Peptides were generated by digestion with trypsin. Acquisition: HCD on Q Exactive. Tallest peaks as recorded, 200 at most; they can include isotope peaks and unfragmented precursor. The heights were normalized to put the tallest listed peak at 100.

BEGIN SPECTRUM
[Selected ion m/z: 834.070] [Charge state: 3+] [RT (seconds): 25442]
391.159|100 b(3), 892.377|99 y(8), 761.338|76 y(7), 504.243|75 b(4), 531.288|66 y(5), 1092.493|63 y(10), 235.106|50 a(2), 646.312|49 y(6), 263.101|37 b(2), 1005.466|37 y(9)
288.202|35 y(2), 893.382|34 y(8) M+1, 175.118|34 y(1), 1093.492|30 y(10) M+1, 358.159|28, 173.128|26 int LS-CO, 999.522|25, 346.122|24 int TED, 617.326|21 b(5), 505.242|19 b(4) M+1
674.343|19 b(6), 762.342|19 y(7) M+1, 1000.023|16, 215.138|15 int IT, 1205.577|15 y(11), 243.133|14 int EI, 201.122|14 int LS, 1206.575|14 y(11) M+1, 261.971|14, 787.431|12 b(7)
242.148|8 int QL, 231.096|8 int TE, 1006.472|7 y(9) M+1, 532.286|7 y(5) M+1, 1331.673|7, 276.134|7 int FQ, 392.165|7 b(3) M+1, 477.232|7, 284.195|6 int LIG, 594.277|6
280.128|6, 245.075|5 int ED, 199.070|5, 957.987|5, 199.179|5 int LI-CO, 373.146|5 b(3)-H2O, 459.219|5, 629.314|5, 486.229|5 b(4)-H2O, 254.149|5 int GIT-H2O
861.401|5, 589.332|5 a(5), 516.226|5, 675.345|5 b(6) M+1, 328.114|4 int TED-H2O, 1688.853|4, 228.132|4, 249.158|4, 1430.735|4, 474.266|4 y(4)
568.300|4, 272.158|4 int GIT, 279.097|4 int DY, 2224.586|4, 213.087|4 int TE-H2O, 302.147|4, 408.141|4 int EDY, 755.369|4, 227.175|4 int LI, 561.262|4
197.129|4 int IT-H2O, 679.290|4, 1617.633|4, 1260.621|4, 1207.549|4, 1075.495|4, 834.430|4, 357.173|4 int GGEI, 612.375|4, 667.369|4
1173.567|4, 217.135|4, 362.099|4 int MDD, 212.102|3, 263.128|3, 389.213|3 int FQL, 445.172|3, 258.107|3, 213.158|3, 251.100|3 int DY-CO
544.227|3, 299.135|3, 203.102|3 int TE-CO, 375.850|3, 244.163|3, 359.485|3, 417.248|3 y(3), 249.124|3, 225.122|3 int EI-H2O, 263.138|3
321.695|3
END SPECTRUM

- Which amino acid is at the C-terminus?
  That is arginine (R).

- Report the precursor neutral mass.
  2499.188 Da [(m/z − 1.00728) × 3].

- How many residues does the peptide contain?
  Number of residues: 22.

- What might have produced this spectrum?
  #1 DFQLIGITEDYLSLMDDGGEIR: 99%

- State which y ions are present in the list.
  y1, y2, y3, y4, y5, y6, y7, y8, y9, y10 and y11.

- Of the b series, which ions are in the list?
  b2, b3, b4, b5, b6 and b7.

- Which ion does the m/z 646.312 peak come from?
  It is y(6) at m/z 646.312: the last 6 residues (DGGEIR), charge 1+.